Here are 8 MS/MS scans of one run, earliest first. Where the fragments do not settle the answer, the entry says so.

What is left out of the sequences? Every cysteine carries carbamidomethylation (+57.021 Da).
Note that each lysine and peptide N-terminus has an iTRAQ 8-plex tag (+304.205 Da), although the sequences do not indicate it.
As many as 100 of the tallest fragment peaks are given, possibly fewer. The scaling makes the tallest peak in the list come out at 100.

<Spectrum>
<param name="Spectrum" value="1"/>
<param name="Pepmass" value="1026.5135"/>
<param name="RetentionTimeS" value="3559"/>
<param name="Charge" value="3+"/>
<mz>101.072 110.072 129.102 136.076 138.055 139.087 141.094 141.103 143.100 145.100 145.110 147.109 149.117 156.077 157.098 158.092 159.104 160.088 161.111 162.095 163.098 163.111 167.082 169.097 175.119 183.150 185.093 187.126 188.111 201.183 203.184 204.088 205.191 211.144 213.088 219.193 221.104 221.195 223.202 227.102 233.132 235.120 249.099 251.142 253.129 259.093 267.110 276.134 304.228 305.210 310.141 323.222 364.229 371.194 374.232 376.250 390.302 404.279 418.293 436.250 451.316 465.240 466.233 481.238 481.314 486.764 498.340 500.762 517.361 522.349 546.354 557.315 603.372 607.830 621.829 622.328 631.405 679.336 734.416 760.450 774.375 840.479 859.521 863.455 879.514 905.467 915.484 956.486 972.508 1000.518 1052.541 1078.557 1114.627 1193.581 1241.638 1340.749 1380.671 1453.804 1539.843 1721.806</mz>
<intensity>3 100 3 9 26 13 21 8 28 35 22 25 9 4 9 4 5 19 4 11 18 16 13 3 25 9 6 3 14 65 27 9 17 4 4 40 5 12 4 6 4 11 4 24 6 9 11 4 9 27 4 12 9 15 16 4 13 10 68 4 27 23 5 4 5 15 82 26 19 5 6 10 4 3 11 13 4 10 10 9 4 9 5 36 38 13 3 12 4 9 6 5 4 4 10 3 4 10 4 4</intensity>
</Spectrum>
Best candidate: IQGMEHLEN[Deamidated]GPSVSVDYNTSDPLIR at M+1
Confidence: 0.85
Not ruled out: anything else, 0.15
PTMs: deamidation on N9; Elemental formula: C125[13C]7H210N35[15N]O46S; Theoretical neutral mass: 3075.5126 Da; Observed mass: 3076.519 Da (M+1 peak)
Matched peaks:
imm H	110.072
y4	498.340
b1	418.293
b5	863.455
tag ion	305.210
b6 2+	500.762
y1	175.119
PSVS internal	371.194
a1	390.302
b8 2+ iso1	622.328
b8 2+	621.829
b7 2+	557.315
b4	734.416
b9 2+	679.336
b6	1000.518
imm Y	136.076
b2	546.354
y9	1078.557
y4-NH3	481.314
y10	1193.581
b3	603.372
y14-H2O 2+	774.375
y1-NH3	158.092
y8	915.484
imm Q	101.072

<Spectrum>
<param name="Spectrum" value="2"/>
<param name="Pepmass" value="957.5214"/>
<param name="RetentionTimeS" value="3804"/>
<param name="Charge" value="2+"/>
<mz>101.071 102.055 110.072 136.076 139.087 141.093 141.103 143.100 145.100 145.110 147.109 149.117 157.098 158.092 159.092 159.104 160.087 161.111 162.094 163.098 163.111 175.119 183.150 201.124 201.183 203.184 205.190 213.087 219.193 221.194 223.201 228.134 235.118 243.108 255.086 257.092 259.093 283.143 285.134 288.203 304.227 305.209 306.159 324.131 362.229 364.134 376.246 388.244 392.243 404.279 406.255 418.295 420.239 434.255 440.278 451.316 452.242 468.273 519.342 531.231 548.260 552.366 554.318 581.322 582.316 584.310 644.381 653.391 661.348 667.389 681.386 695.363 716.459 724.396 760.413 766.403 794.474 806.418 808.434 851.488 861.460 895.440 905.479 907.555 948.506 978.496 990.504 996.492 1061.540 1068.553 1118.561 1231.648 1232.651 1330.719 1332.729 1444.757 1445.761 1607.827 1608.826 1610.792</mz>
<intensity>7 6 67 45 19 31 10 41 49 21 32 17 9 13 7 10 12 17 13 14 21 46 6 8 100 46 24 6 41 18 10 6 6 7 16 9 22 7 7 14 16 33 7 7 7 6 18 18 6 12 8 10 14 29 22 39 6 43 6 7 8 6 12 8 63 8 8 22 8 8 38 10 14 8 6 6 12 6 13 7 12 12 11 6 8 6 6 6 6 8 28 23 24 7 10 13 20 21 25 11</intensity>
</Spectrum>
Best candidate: YNVLGAETVLNQMR at M+2
Confidence: 0.99
PTMs: only the fixed ones; Elemental formula: C76[13C]7H138N23[15N]O25S; Theoretical neutral mass: 1911.0191 Da; Observed mass: 1913.028 Da (M+2 peak)
Matched peaks:
b2	582.316
y1	175.119
imm Y	136.076
b1	468.273
b3	681.386
y10	1118.561
y11 iso1	1232.651
y11	1231.648
a1	440.278
a3	653.391
y13 iso1	1445.761
y1-NH3	158.092
y13	1444.757
a2	554.318
y7	861.460
b4	794.474
y5	661.348
y4	548.260
b5	851.488
y2	306.159
imm Q	101.071
y12	1330.719
y4-NH3	531.231
y8	990.504
y9	1061.540
imm E	102.055
y6	760.413

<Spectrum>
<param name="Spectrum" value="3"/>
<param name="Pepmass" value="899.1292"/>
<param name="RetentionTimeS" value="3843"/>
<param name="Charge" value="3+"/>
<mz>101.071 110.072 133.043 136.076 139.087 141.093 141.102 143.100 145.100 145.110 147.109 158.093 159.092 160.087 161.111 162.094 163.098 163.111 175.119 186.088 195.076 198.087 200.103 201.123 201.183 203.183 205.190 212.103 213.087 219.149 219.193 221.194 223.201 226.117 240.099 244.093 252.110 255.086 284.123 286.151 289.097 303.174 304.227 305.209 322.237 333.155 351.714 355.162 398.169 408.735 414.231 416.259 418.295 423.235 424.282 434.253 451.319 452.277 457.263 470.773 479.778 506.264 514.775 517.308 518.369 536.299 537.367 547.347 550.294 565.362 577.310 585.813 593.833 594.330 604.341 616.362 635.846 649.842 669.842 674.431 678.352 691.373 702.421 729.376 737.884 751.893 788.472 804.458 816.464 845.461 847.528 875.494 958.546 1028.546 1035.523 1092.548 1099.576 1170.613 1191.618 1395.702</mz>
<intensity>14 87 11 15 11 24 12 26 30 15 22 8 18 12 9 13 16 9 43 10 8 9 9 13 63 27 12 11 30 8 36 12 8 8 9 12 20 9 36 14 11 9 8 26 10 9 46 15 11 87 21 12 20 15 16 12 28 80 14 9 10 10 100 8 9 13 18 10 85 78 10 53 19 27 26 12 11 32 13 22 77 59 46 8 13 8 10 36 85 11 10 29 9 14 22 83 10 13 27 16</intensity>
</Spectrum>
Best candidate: FLHNPDAAQGFVGCALSSTIQR at M+2
Confidence: 0.99
PTMs: only the fixed ones; Elemental formula: C111[13C]7H185N34[15N]O35S; Theoretical neutral mass: 2692.3698 Da; Observed mass: 2694.366 Da (M+2 peak)
Matched peaks:
b6 2+	514.775
b4 2+	408.735
imm H	110.072
b4	816.464
b7 2+	550.294
y10	1092.548
b1	452.277
b2	565.362
b10 2+	678.352
y6	691.373
b8 2+	585.813
b3 2+	351.714
b3	702.421
y1	175.119
y7	804.458
PDA internal	284.123
b9 2+	649.842
PD internal	213.087
y8	875.494
y11	1191.618
tag ion	305.209
y5	604.341
a3	674.431
y9	1035.523
HN internal	252.110
a2	537.367
a1	424.282
y13	1395.702
PDAA internal	355.162
b5 2+	457.263
imm Q	101.071
b6	1028.546
y2-NH3	286.151
b8	1170.613
y12 2+	669.842
LS internal	201.123
y3	416.259
NP internal	212.103
NPDA internal	398.169
GCA internal	289.097
imm C(cam)	133.043
b2-H2O	547.347
QG internal	186.088
a4	788.472
b6-NH3 2+	506.264
b7	1099.576
QGF internal	333.155
AQ internal	200.103
y2	303.174
y4	517.308
b11 2+	751.893
y1-NH3	158.093

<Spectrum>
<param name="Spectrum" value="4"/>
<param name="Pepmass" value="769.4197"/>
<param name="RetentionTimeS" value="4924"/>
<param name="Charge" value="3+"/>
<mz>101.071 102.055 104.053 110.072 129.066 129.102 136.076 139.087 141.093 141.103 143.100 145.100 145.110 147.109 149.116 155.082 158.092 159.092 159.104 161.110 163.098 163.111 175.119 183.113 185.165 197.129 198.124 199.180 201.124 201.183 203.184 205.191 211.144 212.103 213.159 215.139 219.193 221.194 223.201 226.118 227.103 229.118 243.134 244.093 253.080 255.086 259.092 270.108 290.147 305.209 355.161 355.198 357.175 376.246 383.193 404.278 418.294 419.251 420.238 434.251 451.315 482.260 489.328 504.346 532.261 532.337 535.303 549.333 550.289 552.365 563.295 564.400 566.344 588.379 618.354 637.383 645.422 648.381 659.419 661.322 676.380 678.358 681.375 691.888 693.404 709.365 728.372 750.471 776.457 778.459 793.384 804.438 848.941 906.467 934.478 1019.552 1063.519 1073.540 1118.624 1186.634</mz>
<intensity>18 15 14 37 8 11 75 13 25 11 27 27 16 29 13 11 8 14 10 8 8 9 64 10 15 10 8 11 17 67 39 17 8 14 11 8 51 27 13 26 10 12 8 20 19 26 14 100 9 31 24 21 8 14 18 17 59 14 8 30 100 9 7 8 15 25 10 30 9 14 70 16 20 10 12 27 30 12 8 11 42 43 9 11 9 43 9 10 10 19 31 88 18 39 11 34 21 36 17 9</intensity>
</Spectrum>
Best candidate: EEIQPGDIVIIDQFIDR at M+2
Confidence: 0.99
PTMs: only the fixed ones; Elemental formula: C96[13C]7H166N25[15N]O33; Theoretical neutral mass: 2303.2316 Da; Observed mass: 2305.237 Da (M+2 peak)
Matched peaks:
PGD internal	270.108
b4	804.438
b2	563.295
y1	175.119
y5	678.358
b3	676.380
y7	906.467
b7	1073.540
y8	1019.552
y6	793.384
b1	434.251
imm Q	101.071
PGDI internal	383.193
y9	1118.624
imm E	102.055
a3	648.381
y5-NH3	661.322
a2	535.303
PGDIV internal	482.260
b8	1186.634
y2	290.147
IDQ internal	357.175
y1-NH3	158.092

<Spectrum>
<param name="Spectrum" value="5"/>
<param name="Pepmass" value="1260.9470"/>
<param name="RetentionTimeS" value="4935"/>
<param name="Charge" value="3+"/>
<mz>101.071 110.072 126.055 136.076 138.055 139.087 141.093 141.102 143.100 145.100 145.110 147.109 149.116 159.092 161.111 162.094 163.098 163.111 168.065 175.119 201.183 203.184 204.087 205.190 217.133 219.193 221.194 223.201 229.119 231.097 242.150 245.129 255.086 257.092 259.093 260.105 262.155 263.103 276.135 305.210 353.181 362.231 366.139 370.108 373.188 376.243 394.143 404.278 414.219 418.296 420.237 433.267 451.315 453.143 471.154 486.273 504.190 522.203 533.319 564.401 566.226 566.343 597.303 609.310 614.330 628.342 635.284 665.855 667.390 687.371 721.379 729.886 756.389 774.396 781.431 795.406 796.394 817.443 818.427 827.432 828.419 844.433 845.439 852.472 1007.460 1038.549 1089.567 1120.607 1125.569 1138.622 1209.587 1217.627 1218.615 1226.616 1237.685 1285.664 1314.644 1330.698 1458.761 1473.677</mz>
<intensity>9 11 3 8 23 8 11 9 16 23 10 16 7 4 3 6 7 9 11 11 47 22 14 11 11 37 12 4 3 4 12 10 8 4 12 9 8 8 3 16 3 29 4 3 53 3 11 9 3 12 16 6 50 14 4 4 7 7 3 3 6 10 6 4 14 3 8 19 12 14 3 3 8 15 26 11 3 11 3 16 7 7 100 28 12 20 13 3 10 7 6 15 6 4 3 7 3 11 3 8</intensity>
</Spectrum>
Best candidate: SRGPGGN[Deamidated]SAPFQLQMFDIVCSTSWANTDK
Confidence: 0.80
Not ruled out: anything else, 0.20
Observed mass: 3779.819 Da
Matched peaks:
y1	451.315
y5	852.472
y4	781.431
y6	1038.549
tag ion	305.210
b9	1089.567
y3	667.390
y7	1125.569
y2	566.343
imm Q	101.071
y10	1473.677
y8-NH3	1209.587
imm W	159.092
y8	1226.616

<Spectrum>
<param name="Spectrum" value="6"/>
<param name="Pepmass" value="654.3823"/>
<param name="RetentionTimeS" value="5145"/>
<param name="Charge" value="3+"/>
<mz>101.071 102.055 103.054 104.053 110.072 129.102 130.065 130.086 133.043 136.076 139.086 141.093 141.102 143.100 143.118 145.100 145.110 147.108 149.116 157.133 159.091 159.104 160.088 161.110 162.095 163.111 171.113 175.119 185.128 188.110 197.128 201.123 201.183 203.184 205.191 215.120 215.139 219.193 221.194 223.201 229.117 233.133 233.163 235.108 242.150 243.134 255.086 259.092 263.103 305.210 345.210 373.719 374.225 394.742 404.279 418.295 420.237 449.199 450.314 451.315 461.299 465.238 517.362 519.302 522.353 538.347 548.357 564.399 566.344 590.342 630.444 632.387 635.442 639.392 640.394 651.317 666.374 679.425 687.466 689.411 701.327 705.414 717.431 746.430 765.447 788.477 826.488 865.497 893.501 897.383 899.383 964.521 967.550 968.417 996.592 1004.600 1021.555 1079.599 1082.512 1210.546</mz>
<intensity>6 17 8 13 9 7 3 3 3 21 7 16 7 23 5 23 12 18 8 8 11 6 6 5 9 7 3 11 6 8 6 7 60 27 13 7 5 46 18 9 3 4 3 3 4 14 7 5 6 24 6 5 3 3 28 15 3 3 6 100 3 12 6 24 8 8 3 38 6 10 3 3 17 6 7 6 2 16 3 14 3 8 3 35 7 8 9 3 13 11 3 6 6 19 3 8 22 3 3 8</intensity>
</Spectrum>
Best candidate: VDLGGFAGLFDLK at M+1
Confidence: 0.99
PTMs: only the fixed ones; Elemental formula: C78[13C]14H146N20[15N]2O24; Theoretical neutral mass: 1959.1291 Da; Observed mass: 1960.125 Da (M+1 peak)
Matched peaks:
y1	451.315
y2	564.399
b5	746.430
b1	404.279
tag ion	305.210
b2	519.302
b8	1021.555
y3	679.425
b4	689.411
b6	893.501
y4	826.488
AGL internal	242.150
a6	865.497
b3	632.387
y6	996.592

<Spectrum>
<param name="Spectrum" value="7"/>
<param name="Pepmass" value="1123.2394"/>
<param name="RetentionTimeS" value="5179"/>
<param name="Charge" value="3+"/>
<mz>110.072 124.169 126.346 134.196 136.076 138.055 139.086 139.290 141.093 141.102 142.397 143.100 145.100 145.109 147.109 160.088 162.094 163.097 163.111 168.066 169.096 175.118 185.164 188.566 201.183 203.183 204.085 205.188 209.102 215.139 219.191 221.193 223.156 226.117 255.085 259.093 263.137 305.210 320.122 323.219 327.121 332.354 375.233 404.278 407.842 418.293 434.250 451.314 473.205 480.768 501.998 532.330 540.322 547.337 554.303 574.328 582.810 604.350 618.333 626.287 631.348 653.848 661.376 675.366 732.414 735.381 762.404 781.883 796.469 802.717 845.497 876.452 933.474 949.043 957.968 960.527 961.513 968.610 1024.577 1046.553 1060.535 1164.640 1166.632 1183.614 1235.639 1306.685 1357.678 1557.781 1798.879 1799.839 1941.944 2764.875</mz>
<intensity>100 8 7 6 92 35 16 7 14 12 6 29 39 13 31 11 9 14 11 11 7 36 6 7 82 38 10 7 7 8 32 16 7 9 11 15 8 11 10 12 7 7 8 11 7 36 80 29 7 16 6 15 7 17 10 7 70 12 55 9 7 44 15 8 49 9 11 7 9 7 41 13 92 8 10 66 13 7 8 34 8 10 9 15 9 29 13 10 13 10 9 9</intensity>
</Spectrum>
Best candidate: ELGGAIDFGAAYVLEQASSHIGNSTQATVR at M+1
Confidence: 0.95
Not ruled out: ELGGAIDFGAAYVLEQ[Deamidated]ASSHIGNSTQATVR, 0.05
PTMs: only the fixed ones; Elemental formula: C139[13C]7H232N41[15N]O49; Theoretical neutral mass: 3365.7159 Da; Observed mass: 3366.696 Da (M+1 peak)
Matched peaks (first sequence):
imm H	110.072
imm Y	136.076
y9	933.474
b1	434.250
b7	960.527
b5	732.414
b6	845.497
y1	175.118
y10	1046.553
b11	1306.685
b2	547.337
y11	1183.614
b4	661.376
y8	876.452
y13	1357.678
y17	1798.879
b3	604.350
y7	762.404
tag ion	305.210
DFG internal	320.122
b10	1235.639
YV internal	263.137
y6	675.366
y3	375.233
y5	574.328

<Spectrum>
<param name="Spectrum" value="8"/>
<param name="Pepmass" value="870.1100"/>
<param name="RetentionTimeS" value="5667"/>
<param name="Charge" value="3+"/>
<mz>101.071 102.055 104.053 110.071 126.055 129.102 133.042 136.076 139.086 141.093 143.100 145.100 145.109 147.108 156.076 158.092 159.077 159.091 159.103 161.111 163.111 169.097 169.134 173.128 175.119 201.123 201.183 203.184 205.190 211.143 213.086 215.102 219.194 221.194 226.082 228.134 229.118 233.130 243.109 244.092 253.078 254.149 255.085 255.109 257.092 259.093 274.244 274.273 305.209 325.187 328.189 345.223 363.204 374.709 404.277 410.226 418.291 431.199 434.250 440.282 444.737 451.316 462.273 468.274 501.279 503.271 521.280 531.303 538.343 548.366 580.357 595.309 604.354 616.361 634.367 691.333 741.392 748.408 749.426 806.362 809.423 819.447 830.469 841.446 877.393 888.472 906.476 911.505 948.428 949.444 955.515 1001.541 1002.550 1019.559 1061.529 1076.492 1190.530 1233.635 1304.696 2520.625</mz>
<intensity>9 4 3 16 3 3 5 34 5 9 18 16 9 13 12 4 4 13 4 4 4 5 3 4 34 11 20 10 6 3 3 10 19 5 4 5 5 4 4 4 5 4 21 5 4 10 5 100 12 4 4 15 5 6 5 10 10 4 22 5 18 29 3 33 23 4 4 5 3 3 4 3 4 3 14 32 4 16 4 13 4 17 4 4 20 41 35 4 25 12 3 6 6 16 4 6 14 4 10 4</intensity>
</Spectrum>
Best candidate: ESLNASIVDAINQAADCWGIR at M+1
Confidence: 0.99
PTMs: only the fixed ones; Elemental formula: C104[13C]7H179N32[15N]O37S; Theoretical neutral mass: 2606.3066 Da; Observed mass: 2607.308 Da (M+1 peak)
Matched peaks:
b6-H2O	888.472
b6	906.476
y1	175.119
y5	691.333
y8	948.428
b1	434.250
y7	877.393
b5	819.447
b4	748.408
b7	1019.559
y3	345.223
b3	634.367
y10	1190.530
imm W	159.091
y6	806.362
tag ion	305.209
b10	1304.696
imm Q	101.071
b7-NH3	1002.550
b7-H2O	1001.541
y9	1076.492
imm C(cam)	133.042
y4	531.303
imm E	102.055
y1-NH3	158.092
b2	521.280
b2-H2O	503.271
b9	1233.635
b3-H2O	616.361

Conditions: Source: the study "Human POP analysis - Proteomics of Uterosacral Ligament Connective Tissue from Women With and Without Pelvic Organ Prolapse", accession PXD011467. Organism(s): Homo sapiens. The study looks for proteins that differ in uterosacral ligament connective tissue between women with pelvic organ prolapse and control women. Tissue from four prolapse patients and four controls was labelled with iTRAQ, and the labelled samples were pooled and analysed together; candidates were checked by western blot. Sample details: material: uterosacral ligament connective tissue. The enzyme used for digestion was trypsin. The experiment used Q Exactive as its mass spectrometer.